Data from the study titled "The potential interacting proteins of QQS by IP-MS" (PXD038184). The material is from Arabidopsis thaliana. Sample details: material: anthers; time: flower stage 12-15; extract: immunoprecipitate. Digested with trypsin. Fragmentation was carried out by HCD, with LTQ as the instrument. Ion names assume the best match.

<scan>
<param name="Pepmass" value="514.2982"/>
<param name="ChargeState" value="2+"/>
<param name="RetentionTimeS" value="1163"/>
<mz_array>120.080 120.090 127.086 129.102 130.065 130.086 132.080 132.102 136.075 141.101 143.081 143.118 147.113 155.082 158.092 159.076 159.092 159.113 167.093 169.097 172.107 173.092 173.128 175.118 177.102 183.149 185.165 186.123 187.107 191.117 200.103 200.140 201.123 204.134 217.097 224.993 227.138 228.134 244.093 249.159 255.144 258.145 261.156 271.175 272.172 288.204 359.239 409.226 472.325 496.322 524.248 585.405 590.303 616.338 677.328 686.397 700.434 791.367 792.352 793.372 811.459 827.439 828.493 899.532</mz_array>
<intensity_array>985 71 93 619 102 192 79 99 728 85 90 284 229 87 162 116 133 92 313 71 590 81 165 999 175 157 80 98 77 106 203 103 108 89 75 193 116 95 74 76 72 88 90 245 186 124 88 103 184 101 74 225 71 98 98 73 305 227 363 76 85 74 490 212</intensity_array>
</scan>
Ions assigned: y1 at 175.118, y3 at 359.239, y4 at 472.325, y5 at 585.405, y6 at 700.434, y7 at 828.493, y8 at 899.532, b2 at 200.103, y1-NH3 at 158.092, y7-NH3 at 811.459, a2 at 172.107
Suggested sequence: (+57.02)-AAQDILLAR
Estimated confidence: 0.80